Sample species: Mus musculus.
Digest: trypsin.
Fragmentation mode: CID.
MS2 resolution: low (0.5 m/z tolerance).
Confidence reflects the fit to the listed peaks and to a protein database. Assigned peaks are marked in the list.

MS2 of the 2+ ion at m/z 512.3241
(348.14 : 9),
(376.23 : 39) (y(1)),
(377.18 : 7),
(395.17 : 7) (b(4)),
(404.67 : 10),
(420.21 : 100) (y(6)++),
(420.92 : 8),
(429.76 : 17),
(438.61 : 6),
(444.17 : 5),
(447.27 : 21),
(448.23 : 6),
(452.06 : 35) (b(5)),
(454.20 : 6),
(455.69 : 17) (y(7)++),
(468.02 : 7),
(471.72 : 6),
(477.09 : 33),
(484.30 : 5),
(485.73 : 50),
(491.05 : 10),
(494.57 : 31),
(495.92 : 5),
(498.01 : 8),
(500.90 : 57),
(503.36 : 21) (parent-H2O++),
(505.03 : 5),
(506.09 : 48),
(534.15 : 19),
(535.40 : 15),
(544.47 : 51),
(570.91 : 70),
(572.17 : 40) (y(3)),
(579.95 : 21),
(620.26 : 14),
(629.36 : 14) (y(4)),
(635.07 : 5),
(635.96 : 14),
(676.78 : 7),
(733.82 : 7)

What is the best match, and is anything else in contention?
[+42.0106]-AAPLGPVK[+229.1629] (95%)

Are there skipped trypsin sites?
No site was missed.